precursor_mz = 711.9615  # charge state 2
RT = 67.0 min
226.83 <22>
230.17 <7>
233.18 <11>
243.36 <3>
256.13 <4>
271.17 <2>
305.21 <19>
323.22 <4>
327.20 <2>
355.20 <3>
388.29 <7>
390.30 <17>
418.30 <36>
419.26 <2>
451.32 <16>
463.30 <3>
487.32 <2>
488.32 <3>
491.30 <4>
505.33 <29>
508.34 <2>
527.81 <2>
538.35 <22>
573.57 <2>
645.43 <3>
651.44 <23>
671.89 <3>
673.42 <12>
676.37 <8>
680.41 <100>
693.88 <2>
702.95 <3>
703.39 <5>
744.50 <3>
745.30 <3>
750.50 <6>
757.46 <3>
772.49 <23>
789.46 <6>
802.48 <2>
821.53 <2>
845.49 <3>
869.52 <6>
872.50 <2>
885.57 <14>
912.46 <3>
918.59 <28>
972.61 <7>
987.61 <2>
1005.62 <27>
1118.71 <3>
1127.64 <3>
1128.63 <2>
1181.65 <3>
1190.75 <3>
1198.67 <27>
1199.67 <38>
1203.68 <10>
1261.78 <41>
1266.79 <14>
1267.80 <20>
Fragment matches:
418.30: b1
505.33: b2
918.59: y6
1005.62: y7
772.49: b5
651.44: y3
538.35: y2
305.21: cleaved tag
390.30: a1
451.32: y1
885.57: b6
673.42: b4
972.61: b7
750.50: y4
256.13: internal SPA
744.50: a5
702.95: prec-H2O(2+)
355.20: internal SPAV
645.43: a4
487.32: b2-H2O
987.61: y7-H2O
821.53: y5
Top hit: [TMTpro]-ISPAVLSK[TMTpro] (prob. 0.99)
Modifications: a TMTpro tag on the N-terminus and a TMTpro tag on K8 | Molecular formula: C53[13C]14H117N11[15N]4O17 | Precursor error: -1.3 ppm | Explained intensity: 44% | Cleavages seen: 7 of 7 | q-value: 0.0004 | Source protein: S-adenosylmethionine-dependent methyltransferase domain-containing protein (Bd3615, Q6MHD5) | Residues: 269-276 | Taxon: Bdellovibrio bacteriovorus | Precursor neutral mass: 1421.908 Da

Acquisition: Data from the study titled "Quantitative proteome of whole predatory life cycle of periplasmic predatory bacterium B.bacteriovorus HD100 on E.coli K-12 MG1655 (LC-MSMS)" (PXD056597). The biological source of the sample is Bdellovibrio bacteriovorus HD100. Conditions of this sample: strain: HD100 and K-12 MG1655; material: cell pellet; genotype: wild type; medium: Ca/HEPES buffer. Digestion protease: trypsin. Mass spectrometer: Orbitrap Fusion Lumos.